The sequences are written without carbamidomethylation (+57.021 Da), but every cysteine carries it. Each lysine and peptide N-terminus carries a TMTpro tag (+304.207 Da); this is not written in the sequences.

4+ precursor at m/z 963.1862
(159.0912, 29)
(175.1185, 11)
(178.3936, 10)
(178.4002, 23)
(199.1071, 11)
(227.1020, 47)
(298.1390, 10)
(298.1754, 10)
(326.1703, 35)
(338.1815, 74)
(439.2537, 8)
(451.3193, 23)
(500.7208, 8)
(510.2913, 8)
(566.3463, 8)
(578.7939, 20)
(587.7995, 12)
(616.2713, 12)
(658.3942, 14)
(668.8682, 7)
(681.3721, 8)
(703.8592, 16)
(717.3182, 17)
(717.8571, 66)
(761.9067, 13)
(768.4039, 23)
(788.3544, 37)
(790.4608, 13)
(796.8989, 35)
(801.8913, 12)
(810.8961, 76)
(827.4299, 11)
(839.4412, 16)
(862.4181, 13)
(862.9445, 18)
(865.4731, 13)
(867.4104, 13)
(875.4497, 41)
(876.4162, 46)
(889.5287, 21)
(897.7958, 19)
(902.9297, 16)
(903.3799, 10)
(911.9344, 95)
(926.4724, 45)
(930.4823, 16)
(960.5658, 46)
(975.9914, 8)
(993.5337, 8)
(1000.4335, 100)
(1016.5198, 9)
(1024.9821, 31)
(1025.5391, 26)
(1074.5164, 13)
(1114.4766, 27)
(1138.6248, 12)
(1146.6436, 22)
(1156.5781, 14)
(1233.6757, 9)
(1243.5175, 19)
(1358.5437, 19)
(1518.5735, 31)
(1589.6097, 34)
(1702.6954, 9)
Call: RNT[Phospho]FIGTPYWMAPEVIACDENPDATYDYR 65%; RNTFIGT[Phospho]PYWMAPEVIACDENPDATYDYR 35%
Too few site-determining ions to place the modification firmly.
Measured neutral mass: 3848.716 Da
Ions assigned under the best match:
| m/z | ion |
|---|---|
| 1000.4335 | y_8 |
| 911.9344 | b_12^2 |
| 810.8961 | b_10^2 |
| 338.1815 | y_2 |
| 717.8571 | b_9^2 |
| 227.1020 | int(PE) |
| 876.4162 | b_11^2 |
| 788.3544 | y_6 |
| 326.1703 | int(PEV) |
| 1589.6097 | y_13 |
| 1518.5735 | y_12 |
| 1024.9821 | b_14^2 |
| 159.0912 | immonium W |
| 1114.4766 | y_9 |
| 578.7939 | b_7-H2O^2 |
| 1358.5437 | y_11 |
| 1243.5175 | y_10 |
| 862.9445 | b_12-H3PO4^2 |
| 717.3182 | y_5 |
| 902.9297 | b_12-H2O^2 |
| 658.3942 | b_3-H3PO4 |
| 1156.5781 | b_7-H2O |
| 1074.5164 | b_15^2 |
| 761.9067 | b_10-H3PO4^2 |
| 867.4104 | b_11-H2O^2 |
| 616.2713 | y_4 |
| 801.8913 | b_10-H2O^2 |
| 587.7995 | b_7^2 |
| 199.1071 | int(TP) |
| 827.4299 | b_11-H3PO4^2 |
| 175.1185 | y_1 |
| 298.1390 | int(APE) |
| 903.3799 | y_7 |
| 1016.5198 | b_5 |
| 1702.6954 | y_14 |
| 510.2913 | int(PEVIA) |
| 500.7208 | y_8^2 |
| 975.9914 | b_14-H3PO4^2 |
| 439.2537 | int(PEVI) |
| 668.8682 | b_9-H3PO4^2 |

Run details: The sample was sourced from Homo sapiens. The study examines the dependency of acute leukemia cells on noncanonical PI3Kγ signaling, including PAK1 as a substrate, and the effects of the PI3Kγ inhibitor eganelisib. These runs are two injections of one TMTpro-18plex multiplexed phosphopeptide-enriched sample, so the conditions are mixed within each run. Sample conditions: extract: phosphopeptide enrichment (Fe-NTA). Enzymatic digestion was performed using trypsin. Acquisition details: instrument Orbitrap Fusion Lumos, fragmentation HCD.